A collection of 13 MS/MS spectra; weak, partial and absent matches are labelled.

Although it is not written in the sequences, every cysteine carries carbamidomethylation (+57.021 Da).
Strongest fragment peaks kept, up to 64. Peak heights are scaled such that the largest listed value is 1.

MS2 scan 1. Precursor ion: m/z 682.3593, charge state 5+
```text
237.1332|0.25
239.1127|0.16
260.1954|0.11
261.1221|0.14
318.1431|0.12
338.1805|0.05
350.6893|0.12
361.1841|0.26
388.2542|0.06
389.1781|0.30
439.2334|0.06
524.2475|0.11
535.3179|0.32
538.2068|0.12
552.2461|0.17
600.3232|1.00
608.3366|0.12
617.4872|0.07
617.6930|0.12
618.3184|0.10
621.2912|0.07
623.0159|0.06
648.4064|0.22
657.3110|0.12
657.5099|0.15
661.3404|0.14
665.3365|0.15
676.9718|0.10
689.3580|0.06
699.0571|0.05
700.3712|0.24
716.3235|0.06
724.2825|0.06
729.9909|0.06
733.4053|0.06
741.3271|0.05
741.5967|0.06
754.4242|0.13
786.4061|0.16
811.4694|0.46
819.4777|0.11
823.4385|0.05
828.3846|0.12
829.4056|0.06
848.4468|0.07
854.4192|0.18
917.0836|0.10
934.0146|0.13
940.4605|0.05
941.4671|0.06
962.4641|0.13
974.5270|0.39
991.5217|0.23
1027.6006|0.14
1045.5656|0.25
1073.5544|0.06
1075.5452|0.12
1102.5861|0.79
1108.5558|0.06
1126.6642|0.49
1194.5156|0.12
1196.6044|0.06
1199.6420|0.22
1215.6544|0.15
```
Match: VVSGRSVPADIFQMQATTRYPGAYYIFQIK with an M+1 precursor (confidence 90%)
Modifications: none
Bond coverage: 9 of 29
Protein: Fibulin-5 (FBLN5, Q9UBX5)
Position in protein: 355-384
Protein's organism: Homo sapiens
Fragment annotation: y2+ (260.1954); internal-YPG (318.1431); y3+ (388.2542); internal-YPGA (389.1781); y4+ (535.3179); internal-PGAYY (552.2461); y10++ (600.3232); y5+ (648.4064); y6+ (811.4694); y7+ (974.5270); y8+ (1045.5656); y9+ (1102.5861); y10+ (1199.6420)

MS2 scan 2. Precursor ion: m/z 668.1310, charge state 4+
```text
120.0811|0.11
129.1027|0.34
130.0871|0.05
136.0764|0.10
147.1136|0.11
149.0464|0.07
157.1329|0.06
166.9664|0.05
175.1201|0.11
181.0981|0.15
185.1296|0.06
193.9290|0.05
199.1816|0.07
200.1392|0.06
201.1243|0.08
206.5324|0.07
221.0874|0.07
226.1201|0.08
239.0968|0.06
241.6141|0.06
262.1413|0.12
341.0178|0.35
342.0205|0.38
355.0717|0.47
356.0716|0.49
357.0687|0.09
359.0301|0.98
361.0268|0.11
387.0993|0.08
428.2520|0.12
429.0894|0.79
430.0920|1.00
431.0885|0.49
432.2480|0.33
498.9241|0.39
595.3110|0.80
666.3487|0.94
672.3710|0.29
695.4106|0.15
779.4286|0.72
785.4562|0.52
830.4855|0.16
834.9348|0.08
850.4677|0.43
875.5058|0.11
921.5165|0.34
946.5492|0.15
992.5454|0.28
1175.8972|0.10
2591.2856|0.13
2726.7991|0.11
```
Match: [+42.0106]-TITGLNVLRIINEPTAAAIAYGLDK (confidence 90%)
Modifications: acetylation on the N-terminus
Bond coverage: 9 of 24
Protein: Heat shock-related 70 kDa protein 2 (HSPA2, P54652)
Position in protein: 164-188
Protein's organism: Homo sapiens
Fragment annotation: y1-H2O+ (129.1027); y1-NH3+ (130.0871); imm. Y (136.0764); y1+ (147.1136); y2+ (262.1413); y4+ (432.2480); y5+ (595.3110); y6+ (666.3487); y7+ (779.4286); b15-H2O++ (830.4855); y8+ (850.4677); y9+ (921.5165); y10+ (992.5454)

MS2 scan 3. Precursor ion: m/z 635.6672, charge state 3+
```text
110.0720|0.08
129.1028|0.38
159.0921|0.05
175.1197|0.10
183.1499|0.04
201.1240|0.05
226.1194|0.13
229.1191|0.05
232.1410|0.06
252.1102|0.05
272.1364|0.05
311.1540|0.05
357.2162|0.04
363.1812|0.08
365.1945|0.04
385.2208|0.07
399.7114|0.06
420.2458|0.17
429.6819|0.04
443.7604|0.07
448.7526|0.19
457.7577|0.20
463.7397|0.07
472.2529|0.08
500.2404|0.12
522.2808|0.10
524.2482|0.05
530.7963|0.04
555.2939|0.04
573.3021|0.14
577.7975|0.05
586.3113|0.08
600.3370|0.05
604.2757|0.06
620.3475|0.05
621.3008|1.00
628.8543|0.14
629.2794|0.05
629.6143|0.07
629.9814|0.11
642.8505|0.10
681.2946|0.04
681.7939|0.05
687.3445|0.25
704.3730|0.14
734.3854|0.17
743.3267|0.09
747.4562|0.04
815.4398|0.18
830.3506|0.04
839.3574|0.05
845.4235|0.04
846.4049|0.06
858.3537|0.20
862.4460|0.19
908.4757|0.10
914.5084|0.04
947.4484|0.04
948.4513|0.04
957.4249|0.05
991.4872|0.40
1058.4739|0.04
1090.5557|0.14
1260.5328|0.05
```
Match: RDISTNKVEQIPYGER (confidence 99%)
Modifications: none
Bond coverage: 12 of 15
Protein: YLP motif-containing protein 1 (YLPM1, P49750)
Position in protein: 1646-1661
Protein's organism: Homo sapiens
Fragment annotation: y1+ (175.1197); internal-IS (201.1240); internal-DI (229.1191); b2+ (272.1364); y5++ (311.1540); b3+ (385.2208); b7-NH3++ (399.7114); b8-H2O++ (448.7526); b8++ (457.7577); b4+ (472.2529); b9++ (522.2808); y4+ (524.2482); b5-H2O+ (555.2939); b5+ (573.3021); b10-NH3++ (577.7975); b10++ (586.3113); y5-NH3+ (604.2757); y5+ (621.3008); b11++ (642.8505); b6+ (687.3445); y6+ (734.3854); b7+ (815.4398); y7-NH3+ (845.4235); y7+ (862.4460); b8+ (914.5084); y8+ (991.4872); y9+ (1090.5557)
Probably co-isolated: KVEWTSDTVDNEHMGR (3+, m/z 635.29): y2+ (232.1410); b3+ (357.2162); y3+ (363.1812); y4+ (500.2404); y6+ (743.3267); b7+ (846.4049); y7+ (858.3537); b8+ (947.4484); y8+ (957.4249); y9+ (1058.4739); y11+ (1260.5328)

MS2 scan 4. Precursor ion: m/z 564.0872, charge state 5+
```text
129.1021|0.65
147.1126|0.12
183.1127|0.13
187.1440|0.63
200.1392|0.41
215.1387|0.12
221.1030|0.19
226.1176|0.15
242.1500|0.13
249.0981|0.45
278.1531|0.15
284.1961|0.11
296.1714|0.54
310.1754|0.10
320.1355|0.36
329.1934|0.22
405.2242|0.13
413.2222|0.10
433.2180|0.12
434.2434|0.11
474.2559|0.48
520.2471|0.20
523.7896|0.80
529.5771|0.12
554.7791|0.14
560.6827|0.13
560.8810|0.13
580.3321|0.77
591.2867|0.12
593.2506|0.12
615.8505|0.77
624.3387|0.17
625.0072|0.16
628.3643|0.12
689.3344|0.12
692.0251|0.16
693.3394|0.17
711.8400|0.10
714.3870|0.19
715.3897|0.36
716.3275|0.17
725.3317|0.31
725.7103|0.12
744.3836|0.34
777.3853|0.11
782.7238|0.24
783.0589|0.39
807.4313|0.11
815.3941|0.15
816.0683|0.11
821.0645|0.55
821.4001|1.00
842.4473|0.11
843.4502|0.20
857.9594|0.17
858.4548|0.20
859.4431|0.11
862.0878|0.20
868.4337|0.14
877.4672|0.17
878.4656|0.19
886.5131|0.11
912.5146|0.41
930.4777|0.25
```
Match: KNIDDGTSDRPYSHALVAGIDRYPR (confidence 90%)
Modifications: none
Bond coverage: 11 of 24
Protein: Large ribosomal subunit protein eL27 (RPL27, P61353)
Position in protein: 27-51
Protein's organism: Homo sapiens
Fragment annotation: b2-NH3+ (226.1176); internal-AGI (242.1500); internal-ALV (284.1961); y4++ (296.1714); y8++ (474.2559); y9++ (523.7896); b14+++ (529.5771); precursor-NH3^5 (560.6827); precursor-NH3^5 13C (560.8810); y10++ (580.3321); y11++ (615.8505); y16+++ (624.3387); y5-NH3+ (689.3344); b13-H2O++ (716.3275); b13++ (725.3317); y20+++ (744.3836); y21+++ (782.7238); y21+++ 13C (783.0589); y22+++ (821.0645); y22+++ 13C (821.4001); y15++ (857.9594); y7-H2O+ (858.4548); y7-NH3+ (859.4431); y8-NH3+ (930.4777)

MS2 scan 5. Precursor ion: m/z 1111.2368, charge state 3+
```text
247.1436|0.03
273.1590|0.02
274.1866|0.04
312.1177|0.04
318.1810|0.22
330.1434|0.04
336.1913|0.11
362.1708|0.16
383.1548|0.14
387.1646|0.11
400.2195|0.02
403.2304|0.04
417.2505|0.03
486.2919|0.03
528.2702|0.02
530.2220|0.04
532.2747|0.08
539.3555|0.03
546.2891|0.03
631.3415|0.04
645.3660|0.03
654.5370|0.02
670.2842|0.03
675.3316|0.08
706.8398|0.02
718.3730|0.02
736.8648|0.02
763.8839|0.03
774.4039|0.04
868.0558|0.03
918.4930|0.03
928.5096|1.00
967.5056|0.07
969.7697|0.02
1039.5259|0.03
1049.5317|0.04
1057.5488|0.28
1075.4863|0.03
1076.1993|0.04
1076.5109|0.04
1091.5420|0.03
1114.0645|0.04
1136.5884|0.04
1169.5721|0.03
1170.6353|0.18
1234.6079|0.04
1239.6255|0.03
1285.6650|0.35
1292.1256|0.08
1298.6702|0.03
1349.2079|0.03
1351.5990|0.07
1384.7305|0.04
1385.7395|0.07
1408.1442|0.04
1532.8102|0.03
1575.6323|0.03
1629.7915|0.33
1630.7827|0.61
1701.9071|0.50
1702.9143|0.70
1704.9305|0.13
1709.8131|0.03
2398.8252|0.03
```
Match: N[+0.9840]TFFSETGAGKHVPRAVFVDLEPTVIDEVR (confidence 85%); alternatively NTFFSETGAGKHVPRAVFVDLEPTVIDEVR with an M+1 precursor (confidence 5%)
A deamidated peptide is hard to tell from a heavier isotope of the unmodified one.
Modifications: deamidation on N1
Bond coverage: 9 of 29
Fragment annotation for the first candidate: internal-VF (247.1436); y2+ (274.1866); internal-AVF (318.1810); internal-FVD (362.1708); y3+ (403.2304); internal-AVFV (417.2505); y5+ (631.3415); y8+ (928.5096); y9+ (1057.5488); y10+ (1170.6353); y11+ (1285.6650); y12+ (1384.7305); b15+ (1630.7827); y15+ (1701.9071); y15+ 13C (1702.9143)

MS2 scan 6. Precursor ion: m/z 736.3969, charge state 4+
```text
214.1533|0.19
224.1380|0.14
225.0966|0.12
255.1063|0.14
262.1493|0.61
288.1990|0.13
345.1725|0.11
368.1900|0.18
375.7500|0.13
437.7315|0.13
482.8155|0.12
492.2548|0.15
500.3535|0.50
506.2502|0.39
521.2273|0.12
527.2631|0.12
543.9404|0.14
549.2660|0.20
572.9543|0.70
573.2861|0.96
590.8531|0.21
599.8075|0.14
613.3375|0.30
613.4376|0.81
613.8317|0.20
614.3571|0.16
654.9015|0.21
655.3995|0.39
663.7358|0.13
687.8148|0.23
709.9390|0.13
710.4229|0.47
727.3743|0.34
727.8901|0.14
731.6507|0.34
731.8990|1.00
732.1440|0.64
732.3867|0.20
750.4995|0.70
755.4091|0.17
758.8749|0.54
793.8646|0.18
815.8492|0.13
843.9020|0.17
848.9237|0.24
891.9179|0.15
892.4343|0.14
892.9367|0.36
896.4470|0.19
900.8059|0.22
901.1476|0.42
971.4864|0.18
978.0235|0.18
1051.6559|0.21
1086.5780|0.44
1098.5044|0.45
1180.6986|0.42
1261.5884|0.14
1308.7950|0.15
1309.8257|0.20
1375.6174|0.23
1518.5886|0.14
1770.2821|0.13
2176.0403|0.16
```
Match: QLEDGRTLSDYN[+0.9840]IQKESTLHLVLRL (confidence 35%); alternatively QLEDGRTLSDYNIQKESTLHLVLRL with an M+1 precursor (confidence 30%); alternatively QLEDGRTLSDYNIQ[+0.9840]KESTLHLVLRL (confidence 25%)
Fragment annotation for the first candidate: a2+ (214.1533); b2-H2O+ (224.1380); y2+ (288.1990); internal-KES (345.1725); y6++ (375.7500); y8++ (482.8155); y4+ (500.3535); b10-H2O++ (549.2660); y10++ (590.8531); y5+ (613.4376); y11++ (654.9015); y12-NH3++ (710.4229); y6+ (750.4995); b8-NH3+ (896.4470); y23+++ (901.1476); y9+ (1051.6559); b10-NH3+ (1098.5044); y10+ (1180.6986); y11+ (1308.7950); b12-H2O+ (1375.6174); b19-NH3+ (2176.0403)

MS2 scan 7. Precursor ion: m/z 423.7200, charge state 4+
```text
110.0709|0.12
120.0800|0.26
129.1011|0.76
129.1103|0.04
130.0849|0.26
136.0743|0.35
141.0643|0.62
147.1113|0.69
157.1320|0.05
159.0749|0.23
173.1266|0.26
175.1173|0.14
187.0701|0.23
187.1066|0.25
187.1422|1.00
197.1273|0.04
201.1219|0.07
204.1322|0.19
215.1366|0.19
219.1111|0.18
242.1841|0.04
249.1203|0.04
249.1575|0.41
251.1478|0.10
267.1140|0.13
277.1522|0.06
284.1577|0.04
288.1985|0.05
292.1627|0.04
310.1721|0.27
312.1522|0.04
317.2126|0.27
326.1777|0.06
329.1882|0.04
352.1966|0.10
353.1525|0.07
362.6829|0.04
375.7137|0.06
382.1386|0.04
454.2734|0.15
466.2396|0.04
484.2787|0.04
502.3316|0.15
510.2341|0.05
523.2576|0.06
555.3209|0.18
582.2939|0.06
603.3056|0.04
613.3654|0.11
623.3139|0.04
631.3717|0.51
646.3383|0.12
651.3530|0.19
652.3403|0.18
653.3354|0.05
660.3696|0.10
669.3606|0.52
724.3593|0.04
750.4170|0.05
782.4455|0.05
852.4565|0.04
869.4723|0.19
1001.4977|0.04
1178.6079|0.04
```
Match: [+42.0106]-TGTARYMSINTHLGK (confidence 99%)
Modifications: acetylation on the N-terminus
Bond coverage: 9 of 14
Fragment annotation: imm. H (110.0709); y1-H2O+ (129.1011); y1-NH3+ (130.0849); imm. Y (136.0743); y1+ (147.1113); y2-NH3+ (187.1066); y2+ (204.1322); y3+ (317.2126); y6-H2O++ (326.1777); internal-TAR (329.1882); internal-THL (352.1966); internal-NTH (353.1525); internal-YMS (382.1386); y4+ (454.2734); internal-INTH (466.2396); y5+ (555.3209); y10++ (582.2939); y6-H2O+ (651.3530); y6-NH3+ (652.3403); y6+ (669.3606); y7+ (782.4455); y8-NH3+ (852.4565); y8+ (869.4723)

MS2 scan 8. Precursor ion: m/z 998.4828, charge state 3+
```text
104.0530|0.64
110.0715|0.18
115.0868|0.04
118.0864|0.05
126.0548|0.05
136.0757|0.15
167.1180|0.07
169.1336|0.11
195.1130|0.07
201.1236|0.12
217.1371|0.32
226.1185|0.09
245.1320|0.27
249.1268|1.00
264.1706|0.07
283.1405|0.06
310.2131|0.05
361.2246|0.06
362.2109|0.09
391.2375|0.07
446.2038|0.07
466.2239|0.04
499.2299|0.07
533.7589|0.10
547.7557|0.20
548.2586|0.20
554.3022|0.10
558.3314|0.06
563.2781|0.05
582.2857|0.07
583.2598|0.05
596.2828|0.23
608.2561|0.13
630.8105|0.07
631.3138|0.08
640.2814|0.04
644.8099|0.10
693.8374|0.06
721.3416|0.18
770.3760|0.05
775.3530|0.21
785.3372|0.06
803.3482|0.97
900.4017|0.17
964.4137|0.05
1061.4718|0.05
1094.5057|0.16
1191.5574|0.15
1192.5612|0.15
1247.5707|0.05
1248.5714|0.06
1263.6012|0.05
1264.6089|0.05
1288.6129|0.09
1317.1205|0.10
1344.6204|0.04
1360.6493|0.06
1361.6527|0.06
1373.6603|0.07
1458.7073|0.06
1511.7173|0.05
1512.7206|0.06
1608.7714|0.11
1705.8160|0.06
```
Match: YGPQYGHPPPPPPPPEYGPHADSPVLMV (confidence 90%)
Modifications: none
Bond coverage: 13 of 27
Protein: Heterogeneous nuclear ribonucleoprotein L (HNRNPL, P14866)
Position in protein: 359-386
Protein's organism: Homo sapiens
Fragment annotation: imm. M (104.0530); imm. H (110.0715); y1+ (118.0864); imm. Y (136.0757); internal-PP-CO (167.1180); internal-PP (195.1130); internal-LM-CO (217.1371); internal-PQ (226.1185); internal-LM (245.1320); y2+ (249.1268); internal-GPQ (283.1405); internal-PVL (310.2131); y3+ (362.2109); b4+ (446.2038); b9++ (499.2299); b10++ (547.7557); b10++ 13C (548.2586); y5+ (558.3314); internal-PQYGH (583.2598); b11++ (596.2828); b12++ (644.8099); a7+ (775.3530); b7-H2O+ (785.3372); b7+ (803.3482); b8+ (900.4017); b10+ (1094.5057); b11+ (1191.5574); b11+ 13C (1192.5612); b12+ (1288.6129); y14+ (1511.7173); y14+ 13C (1512.7206); y15+ (1608.7714); y16+ (1705.8160)

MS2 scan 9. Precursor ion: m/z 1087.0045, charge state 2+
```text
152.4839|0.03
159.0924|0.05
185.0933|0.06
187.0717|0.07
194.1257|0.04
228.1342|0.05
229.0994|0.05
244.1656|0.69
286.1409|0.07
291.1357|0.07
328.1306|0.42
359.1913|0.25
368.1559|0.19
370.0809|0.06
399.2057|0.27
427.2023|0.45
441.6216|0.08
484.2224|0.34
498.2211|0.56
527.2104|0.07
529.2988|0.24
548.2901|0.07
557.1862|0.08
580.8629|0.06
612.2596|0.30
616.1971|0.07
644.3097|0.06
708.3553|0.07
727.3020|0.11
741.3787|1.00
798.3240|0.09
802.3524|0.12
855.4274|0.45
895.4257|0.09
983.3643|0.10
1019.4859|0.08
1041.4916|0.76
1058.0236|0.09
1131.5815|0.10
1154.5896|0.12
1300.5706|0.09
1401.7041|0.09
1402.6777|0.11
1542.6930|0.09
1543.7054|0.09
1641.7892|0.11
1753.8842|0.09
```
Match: [+43.0058]-CIAVGESDGSIWNPDGIDPK (confidence 90%)
Modifications: carbamylation on the N-terminus
Bond coverage: 7 of 19
Fragment annotation: imm. W (159.0924); internal-GE (187.0717); internal-AVG (228.1342); y2+ (244.1656); internal-VGE (286.1409); y3+ (359.1913); internal-PDGID (498.2211); y5+ (529.2988); y7+ (741.3787); y8+ (855.4274); y9+ (1041.4916); y10+ (1154.5896); b12-H2O+ (1300.5706)

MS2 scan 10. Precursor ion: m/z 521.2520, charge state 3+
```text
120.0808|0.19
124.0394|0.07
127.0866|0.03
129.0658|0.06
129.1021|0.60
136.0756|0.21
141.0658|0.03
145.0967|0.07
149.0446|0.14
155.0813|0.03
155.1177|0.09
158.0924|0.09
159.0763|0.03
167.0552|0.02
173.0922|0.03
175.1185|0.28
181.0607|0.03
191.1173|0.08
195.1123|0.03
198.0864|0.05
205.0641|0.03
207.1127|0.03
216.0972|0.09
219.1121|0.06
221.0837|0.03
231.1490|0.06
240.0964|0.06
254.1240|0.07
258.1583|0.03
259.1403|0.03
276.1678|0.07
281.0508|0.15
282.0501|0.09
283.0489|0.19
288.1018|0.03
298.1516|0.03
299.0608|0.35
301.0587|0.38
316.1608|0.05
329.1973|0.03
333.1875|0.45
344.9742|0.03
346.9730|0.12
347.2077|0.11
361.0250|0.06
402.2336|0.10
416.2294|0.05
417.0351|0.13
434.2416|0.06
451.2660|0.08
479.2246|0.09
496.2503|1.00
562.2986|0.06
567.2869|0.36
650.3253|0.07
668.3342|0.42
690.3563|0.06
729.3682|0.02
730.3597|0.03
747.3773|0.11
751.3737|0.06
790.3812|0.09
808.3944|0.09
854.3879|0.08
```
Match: KFASQQGM[+15.9949]TAYGTR (confidence 99%)
Modifications: oxidation on M8
Bond coverage: 11 of 13
Protein: Calponin-1 (CNN1, P51911)
Position in protein: 172-185
Protein's organism: Homo sapiens
Fragment annotation: imm. F (120.0808); imm. Y (136.0756); internal-AS-H2O (141.0658); internal-TA-CO (145.0967); internal-TA-H2O (155.0813); y1-NH3+ (158.0924); internal-AS (159.0763); internal-TA (173.0922); y1+ (175.1185); internal-FA-CO (191.1173); internal-SQ-H2O (198.0864); internal-GM[+15.9949] (205.0641); internal-SQ (216.0972); internal-FA (219.1121); b2-H2O+ (258.1583); b2-NH3+ (259.1403); b2+ (276.1678); y3-NH3+ (316.1608); b3-H2O+ (329.1973); y3+ (333.1875); b3+ (347.2077); b4-H2O+ (416.2294); b4+ (434.2416); y4-NH3+ (479.2246); y4+ (496.2503); b5+ (562.2986); y5+ (567.2869); y6-H2O+ (650.3253); y6+ (668.3342); b6+ (690.3563); b7-H2O+ (729.3682); b7+ (747.3773); y7-CH4SO+ (751.3737); y8-CH4SO+ (808.3944); y8-H2O+ (854.3879)

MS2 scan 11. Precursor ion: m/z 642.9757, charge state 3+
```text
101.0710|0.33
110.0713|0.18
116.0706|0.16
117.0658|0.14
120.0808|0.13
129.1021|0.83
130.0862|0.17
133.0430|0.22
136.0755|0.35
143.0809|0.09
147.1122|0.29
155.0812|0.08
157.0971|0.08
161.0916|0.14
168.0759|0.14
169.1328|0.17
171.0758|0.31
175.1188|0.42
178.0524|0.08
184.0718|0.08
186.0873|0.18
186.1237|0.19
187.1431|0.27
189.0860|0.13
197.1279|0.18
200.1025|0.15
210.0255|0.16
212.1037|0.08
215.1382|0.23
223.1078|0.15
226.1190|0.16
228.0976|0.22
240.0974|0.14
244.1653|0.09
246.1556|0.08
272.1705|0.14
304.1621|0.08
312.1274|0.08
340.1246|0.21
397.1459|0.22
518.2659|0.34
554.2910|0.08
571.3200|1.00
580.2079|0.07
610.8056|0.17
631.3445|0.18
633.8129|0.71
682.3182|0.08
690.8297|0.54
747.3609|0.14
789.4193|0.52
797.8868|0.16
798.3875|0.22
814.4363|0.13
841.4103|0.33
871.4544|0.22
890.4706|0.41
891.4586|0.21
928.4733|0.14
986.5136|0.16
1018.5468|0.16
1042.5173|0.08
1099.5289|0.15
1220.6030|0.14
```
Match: GSTSTICSDKTGTLTQNR (confidence 99%)
Modifications: only the fixed ones
Bond coverage: 11 of 17
Fragment annotation: imm. Q (101.0710); a2+ (117.0658); imm. C(cam) (133.0430); y1+ (175.1188); b3-H2O+ (228.0976); y4+ (518.2659); y11++ (610.8056); y5+ (631.3445); y12-NH3++ (682.3182); y12++ (690.8297); y13++ (747.3609); y7+ (789.4193); y14++ (797.8868); y14++ 13C (798.3875); y15++ (841.4103); y8+ (890.4706); y9+ (1018.5468); y11+ (1220.6030)

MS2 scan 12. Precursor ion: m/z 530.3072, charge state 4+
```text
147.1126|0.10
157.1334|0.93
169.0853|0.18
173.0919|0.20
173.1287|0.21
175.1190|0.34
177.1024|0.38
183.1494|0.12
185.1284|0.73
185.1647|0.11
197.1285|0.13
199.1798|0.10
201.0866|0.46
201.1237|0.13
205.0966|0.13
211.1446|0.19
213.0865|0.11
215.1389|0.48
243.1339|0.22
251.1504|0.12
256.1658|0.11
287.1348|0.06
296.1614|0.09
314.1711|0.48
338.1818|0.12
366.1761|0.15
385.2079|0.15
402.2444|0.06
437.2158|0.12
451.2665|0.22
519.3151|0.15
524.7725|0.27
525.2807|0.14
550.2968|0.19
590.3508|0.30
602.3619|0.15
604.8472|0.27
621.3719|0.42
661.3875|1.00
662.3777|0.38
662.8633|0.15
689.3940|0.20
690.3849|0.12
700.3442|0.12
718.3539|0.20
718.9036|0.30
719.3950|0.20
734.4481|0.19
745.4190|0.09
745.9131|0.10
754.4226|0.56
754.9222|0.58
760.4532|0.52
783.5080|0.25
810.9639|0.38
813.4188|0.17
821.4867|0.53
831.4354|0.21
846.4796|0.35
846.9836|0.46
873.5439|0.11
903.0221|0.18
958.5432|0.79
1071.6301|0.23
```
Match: LAELALALDHLHSLGIIYR (confidence 99%)
Modifications: none
Bond coverage: 15 of 18
Fragment annotation: a2+ (157.1334); internal-AE-CO (173.0919); internal-SL-CO (173.1287); y1+ (175.1190); b2+ (185.1284); internal-AE (201.0866); internal-SL (201.1237); internal-EL-CO (215.1389); internal-EL (243.1339); internal-HL (251.1504); internal-ALA (256.1658); b3-H2O+ (296.1614); b3+ (314.1711); y2+ (338.1818); internal-LDH (366.1761); internal-AELA (385.2079); y7-H2O++ (402.2444); internal-ALDH (437.2158); y3+ (451.2665); y10++ (604.8472); y5+ (621.3719); y12++ (718.9036); y6+ (734.4481); y13-H2O++ (745.4190); y13-NH3++ (745.9131); y13++ (754.4226); y13++ 13C (754.9222); y14++ (810.9639); y7+ (821.4867); y15++ (846.4796); y15++ 13C (846.9836); y16++ (903.0221); y8+ (958.5432); y9+ (1071.6301)

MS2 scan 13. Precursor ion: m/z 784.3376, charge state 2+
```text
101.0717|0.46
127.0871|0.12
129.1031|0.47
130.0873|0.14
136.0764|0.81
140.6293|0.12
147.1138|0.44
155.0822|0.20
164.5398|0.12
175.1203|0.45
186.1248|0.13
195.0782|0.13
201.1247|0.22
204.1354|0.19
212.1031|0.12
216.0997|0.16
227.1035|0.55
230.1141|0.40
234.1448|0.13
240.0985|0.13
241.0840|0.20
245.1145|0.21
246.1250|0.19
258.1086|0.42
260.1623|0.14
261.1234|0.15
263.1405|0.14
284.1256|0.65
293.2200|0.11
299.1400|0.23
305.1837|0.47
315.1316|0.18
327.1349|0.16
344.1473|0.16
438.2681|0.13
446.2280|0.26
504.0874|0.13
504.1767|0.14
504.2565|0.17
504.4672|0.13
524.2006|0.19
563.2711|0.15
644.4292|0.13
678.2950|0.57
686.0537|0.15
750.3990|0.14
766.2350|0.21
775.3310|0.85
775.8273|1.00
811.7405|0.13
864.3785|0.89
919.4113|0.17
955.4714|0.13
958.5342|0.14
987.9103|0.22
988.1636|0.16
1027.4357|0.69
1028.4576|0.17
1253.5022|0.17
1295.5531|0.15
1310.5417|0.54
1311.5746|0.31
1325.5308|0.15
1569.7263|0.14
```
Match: QEGPEYWDEETGK (confidence 99%)
Modifications: none
Bond coverage: 9 of 12
Fragment annotation: a1+ (101.0717); internal-GP-CO (127.0871); y1-H2O+ (129.1031); y1-NH3+ (130.0873); imm. Y (136.0764); y1+ (147.1138); internal-GP (155.0822); y2-H2O+ (186.1248); y2+ (204.1354); internal-PE (227.1035); a2+ (230.1141); b2-H2O+ (240.0985); b2-NH3+ (241.0840); b2+ (258.1086); internal-EGP (284.1256); y3+ (305.1837); b3+ (315.1316); b5-NH3+ (524.2006); y5+ (563.2711); y6+ (678.2950); precursor-H2O++ (775.3310); precursor-NH3++ (775.8273); y7+ (864.3785); y8+ (1027.4357)

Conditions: Sample species: Homo sapiens. Which fragmentation method? HCD.